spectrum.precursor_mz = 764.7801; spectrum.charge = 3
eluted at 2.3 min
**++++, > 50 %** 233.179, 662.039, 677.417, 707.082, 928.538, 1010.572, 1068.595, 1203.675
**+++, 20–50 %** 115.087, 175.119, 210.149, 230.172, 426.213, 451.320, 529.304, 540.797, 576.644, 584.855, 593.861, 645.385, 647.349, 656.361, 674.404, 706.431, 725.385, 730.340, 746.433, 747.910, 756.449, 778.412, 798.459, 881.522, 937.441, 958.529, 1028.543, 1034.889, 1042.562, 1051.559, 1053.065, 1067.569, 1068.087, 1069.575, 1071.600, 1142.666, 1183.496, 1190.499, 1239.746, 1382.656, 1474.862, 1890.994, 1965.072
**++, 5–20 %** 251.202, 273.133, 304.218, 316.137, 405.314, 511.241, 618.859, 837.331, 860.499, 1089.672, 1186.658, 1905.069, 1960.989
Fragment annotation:
ion	m/z
y1	451.320
y5	881.522
y8	1203.675
b2	529.304
b4	1089.672
b5²⁺	593.861
b7²⁺	706.431
y8-NH3	1186.658
b5-H2O²⁺	584.855
Leading candidate: [TMTpro]-SHQK[TMTpro]PPQGMEIK[TMTpro] [0.90]
Modifications: a TMTpro tag on the N-terminus, a TMTpro tag on K4 and a TMTpro tag on K12 | Theoretical neutral mass: 2291.3242 Da | Bonds covered: 5 of 11 | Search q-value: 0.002 | Neutral mass: 2291.318 Da

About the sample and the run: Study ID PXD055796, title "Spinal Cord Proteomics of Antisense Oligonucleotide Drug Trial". The sample comes from Homo sapiens. The sample: run type: fraction series; material: spinal cord tissue; extract: high-pH reversed-phase peptide fraction; fraction: 06. enzyme=trypsin. Instrument: Orbitrap Astral; fragmentation: HCD.